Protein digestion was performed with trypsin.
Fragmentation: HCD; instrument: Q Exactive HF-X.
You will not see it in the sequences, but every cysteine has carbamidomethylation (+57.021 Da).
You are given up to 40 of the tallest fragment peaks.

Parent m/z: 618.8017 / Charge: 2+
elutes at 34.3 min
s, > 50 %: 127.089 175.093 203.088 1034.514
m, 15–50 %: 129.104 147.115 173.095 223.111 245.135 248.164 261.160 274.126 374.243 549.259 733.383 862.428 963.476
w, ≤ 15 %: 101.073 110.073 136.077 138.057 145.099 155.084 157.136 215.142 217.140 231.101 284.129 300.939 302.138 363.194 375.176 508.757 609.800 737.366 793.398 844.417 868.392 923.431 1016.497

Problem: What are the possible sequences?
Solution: AMATELAGEDTK
P(correct): 99%
Next best: none

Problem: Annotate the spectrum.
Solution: y1-H2O (129.104), AT-CO internal (145.099), y1 (147.115), AT-H2O internal (155.084), AT internal (173.095), a2 (175.093), b2 (203.088), TE internal (231.101), y2 (248.164), b3 (274.126), y6-NH3^2 (302.138), y3 (363.194), b4 (375.176), y10-H2O^2 (508.757), y5 (549.259), precursor-H2O^2 (609.800), y7 (733.383), y8-H2O (844.417), y8 (862.428), y9 (963.476), y10-H2O (1016.497), y10 (1034.514)